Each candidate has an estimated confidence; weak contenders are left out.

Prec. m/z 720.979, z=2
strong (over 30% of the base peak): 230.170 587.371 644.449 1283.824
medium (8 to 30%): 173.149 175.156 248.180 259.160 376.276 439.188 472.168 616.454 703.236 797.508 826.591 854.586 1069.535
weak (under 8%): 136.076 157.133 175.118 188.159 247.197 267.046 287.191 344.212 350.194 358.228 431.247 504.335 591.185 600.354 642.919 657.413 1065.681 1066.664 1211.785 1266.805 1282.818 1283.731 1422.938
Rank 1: [TMT6plex]-GK[TMT6plex]PIPNK[TMT6plex]
Chance of being right: 0.70
Interpreted peaks: 376.276 -> y(1) +K[TMT6plex], 587.371 -> y(3) +PN, 797.508 -> y(5) +PI, 287.191 -> b(1) +[TMT6plex]-G, 644.449 -> b(2) +K[TMT6plex], 854.586 -> b(4) +PI, 1065.681 -> b(6) +PN, 616.454 -> a(2), 826.591 -> a(4), 230.170 -> intact tag

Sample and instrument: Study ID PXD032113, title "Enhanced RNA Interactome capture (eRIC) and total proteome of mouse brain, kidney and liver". The material is from Mus musculus. Sample conditions: strain: C57BL/6J; genotype: wild type. Proteolytic enzyme: trypsin. MS instrument: Orbitrap Fusion Lumos.